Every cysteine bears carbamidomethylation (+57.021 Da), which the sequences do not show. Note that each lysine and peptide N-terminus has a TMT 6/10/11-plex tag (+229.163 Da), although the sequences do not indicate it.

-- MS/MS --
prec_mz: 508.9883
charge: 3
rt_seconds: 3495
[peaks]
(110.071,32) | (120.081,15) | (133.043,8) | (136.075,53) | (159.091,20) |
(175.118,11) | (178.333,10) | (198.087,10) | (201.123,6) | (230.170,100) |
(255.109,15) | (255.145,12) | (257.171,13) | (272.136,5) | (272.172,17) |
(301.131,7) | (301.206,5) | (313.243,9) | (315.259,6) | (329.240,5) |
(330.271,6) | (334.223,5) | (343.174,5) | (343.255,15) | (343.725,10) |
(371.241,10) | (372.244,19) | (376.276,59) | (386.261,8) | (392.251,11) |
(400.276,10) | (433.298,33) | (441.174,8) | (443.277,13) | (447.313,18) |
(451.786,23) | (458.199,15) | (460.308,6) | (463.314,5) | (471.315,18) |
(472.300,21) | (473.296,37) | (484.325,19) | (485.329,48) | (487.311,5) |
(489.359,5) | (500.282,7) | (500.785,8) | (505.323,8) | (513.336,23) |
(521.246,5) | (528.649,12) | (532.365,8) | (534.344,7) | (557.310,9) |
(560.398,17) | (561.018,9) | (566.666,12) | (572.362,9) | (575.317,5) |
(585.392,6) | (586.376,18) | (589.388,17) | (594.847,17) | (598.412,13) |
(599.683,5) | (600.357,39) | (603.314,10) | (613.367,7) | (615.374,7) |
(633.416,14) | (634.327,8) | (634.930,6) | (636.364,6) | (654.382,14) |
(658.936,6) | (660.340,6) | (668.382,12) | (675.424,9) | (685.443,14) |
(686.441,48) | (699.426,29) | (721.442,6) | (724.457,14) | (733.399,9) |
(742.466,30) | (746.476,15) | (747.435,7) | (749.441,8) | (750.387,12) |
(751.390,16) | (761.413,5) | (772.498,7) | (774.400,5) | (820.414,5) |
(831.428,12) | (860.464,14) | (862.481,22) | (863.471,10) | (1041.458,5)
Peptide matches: {"AALLSGPPGVGK": "99%"}
PTMs: only the fixed ones
Molecular formula: C64[13C]8H123N15[15N]2O18
Monoisotopic mass: 1523.9441 Da
Precursor error: -0.7 ppm
Share of listed intensity explained: 30%
Backbone bonds with an ion: 11 of 11
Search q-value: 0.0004
Source protein: Replication factor C subunit 1 (RFC1, P35251)
Taxon: Homo sapiens
Precursor neutral mass: 1523.943 Da
Ion assignments: 230.170 is whole tag; 301.206 is b1; 343.725 is y5++; 372.244 is b2; 376.276 is y1; 392.251 is y6++; 433.298 is y2; 485.329 is b3; 532.365 is y3; 572.362 is y4-NH3; 589.388 is y4; 598.412 is b4; 685.443 is b5; 686.441 is y5; 724.457 is b6-H2O; 742.466 is b6
Further peaks fit a co-eluting peptide: IEYDCELVPR [z=3] - 175.118 is y1; 272.172 is y2; 371.241 is y3; 472.300 is b2; 484.325 is y4; 613.367 is y5; 750.387 is b4

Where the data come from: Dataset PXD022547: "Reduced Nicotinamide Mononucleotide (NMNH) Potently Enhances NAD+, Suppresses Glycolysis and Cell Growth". Species of origin: Homo sapiens. The sample: material: cultured cells. Digestion of the proteins employed trypsin. Precursors were fragmented using HCD; instrument: Orbitrap Fusion Lumos.